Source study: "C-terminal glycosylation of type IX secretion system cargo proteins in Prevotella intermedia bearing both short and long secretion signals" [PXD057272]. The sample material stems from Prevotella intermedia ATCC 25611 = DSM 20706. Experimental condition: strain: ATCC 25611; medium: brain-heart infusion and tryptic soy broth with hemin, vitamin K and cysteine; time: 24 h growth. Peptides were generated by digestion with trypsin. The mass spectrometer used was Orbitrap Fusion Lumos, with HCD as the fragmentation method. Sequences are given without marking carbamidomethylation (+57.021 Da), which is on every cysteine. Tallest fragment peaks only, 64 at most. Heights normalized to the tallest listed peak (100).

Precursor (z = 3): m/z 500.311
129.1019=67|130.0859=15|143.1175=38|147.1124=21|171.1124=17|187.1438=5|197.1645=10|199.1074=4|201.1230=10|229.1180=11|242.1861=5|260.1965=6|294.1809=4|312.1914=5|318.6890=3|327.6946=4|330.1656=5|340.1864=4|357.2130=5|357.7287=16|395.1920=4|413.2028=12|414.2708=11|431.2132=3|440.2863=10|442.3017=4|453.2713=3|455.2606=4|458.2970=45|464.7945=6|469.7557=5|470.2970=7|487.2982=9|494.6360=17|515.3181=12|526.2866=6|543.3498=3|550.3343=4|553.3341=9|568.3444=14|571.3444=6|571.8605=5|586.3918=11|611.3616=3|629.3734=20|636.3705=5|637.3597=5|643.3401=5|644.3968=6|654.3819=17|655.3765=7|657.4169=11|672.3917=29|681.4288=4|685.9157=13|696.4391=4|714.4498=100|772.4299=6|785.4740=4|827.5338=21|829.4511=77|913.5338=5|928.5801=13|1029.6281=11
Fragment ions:
y1 147.11
y2 260.20
y4 458.30
y5 586.39
y7 714.45
y7++ 357.73
y8 827.53
y8++ 414.27
y9 928.58
y9++ 464.79
y10 1029.63
y10++ 515.32
y11++ 571.86
y12++ 629.37
y13++ 685.92
b2 242.19
b3 357.21
b4 470.30
b5 571.34
b6 672.39
b7 785.47
b9 913.53
y1-H2O 129.10
y1-NH3 130.09
y4-H2O 440.29
y7-H2O 696.44
b3-NH3 340.19
b4-NH3 453.27
b5-H2O 553.33
b6-H2O 654.38
b6-H2O++ 327.69
b12-H2O++ 611.36
a4 442.30
a5 543.35
a6 644.40
prec-NH3+++ 494.64
int IG-CO 143.12
int IG 171.11
int PT 199.11
int ID-CO 201.12
int ID 229.12
int PTI-H2O 294.18
int PTI 312.19
int DIT 330.17
int DITT 431.21
ID: KIDITTIGAKPTIK
Chance of being right: 99%
PTMs: none
Chemical formula: C68H123N17O20
Monoisotopic mass: 1497.9130 Da
Explained intensity: 76%
Bonds covered: 11 of 13
Measured neutral mass: 1497.911 Da